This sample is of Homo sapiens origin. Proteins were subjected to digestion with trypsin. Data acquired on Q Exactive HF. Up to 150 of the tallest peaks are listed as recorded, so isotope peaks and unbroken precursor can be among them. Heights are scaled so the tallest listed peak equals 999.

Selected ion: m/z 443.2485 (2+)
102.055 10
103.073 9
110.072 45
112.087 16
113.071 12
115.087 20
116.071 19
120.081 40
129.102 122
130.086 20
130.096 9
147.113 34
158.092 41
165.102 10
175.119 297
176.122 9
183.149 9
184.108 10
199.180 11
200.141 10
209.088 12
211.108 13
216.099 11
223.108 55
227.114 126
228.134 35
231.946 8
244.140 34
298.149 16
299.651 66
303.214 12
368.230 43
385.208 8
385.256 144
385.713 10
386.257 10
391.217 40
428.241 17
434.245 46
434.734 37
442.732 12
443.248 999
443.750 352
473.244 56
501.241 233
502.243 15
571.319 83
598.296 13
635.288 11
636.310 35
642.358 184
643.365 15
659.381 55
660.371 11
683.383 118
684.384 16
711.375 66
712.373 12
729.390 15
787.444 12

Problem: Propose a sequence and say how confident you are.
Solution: SRAGEPLR - probable

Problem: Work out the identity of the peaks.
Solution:
Imm-E: 102.055
Imm-R-NH3: 112.087
y1-NH3: 158.092
y1: 175.119
y1 iso1: 176.122
b2-NH3: 227.114
b2: 244.140
b3-NH3: 298.149
b6^2+: 299.651
y3-NH3: 368.230
y3: 385.256
y3 iso1: 386.257
y7-NH3^2+: 391.217
p-H2O^2+: 434.245
p-NH3^2+: 434.734
p^2+: 443.248
p^2+ iso1: 443.750
a5: 473.244
b5: 501.241
b5 iso1: 502.243
y5: 571.319
b6: 598.296
y6: 642.358
y6 iso1: 643.365
a7: 683.383
a7 iso1: 684.384
b7: 711.375
b7 iso1: 712.373

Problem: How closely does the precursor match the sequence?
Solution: That is an error of -0.4 ppm, since the calculated m/z is 443.2487.

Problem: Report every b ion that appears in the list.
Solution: b2, b5, b6 and b7.